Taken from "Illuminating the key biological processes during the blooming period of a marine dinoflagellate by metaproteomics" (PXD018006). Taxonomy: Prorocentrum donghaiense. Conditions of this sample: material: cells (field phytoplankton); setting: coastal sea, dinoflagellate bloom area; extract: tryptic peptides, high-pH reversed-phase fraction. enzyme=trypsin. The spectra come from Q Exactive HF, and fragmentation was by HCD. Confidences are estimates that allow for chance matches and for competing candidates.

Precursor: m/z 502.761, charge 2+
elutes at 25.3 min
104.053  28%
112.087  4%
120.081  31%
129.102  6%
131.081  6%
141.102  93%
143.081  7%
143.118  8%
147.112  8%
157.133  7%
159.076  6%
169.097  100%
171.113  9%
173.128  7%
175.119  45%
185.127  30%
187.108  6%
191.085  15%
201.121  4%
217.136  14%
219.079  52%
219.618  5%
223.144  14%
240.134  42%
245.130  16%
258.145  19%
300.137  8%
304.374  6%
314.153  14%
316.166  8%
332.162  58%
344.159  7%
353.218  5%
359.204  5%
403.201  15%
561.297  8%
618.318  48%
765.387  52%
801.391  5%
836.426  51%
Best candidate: APAFGSLADR
How sure: 0.99
PTMs: none
Chemical formula: C44H69N13O14
Share of listed intensity explained: 62%
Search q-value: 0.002
Source protein: Uncharacterized protein (PCOR1329_LOCUS46941, A0ABN9UB51)
Measured neutral mass: 1003.507 Da
Cleavage: one end was not made by the enzyme
Peak labels: 169.097 = b2 | 141.102 = a2 | 765.387 = y7 | 836.426 = y8 | 618.318 = y6 | 175.119 = y1 | 240.134 = b3 | 120.081 = immonium F | 185.127 = LA internal | 258.145 = GSL internal | 561.297 = y5 | 316.166 = PAF internal | 157.133 = LA-CO internal | 344.159 = y3-NH3 | 112.087 = immonium R-NH3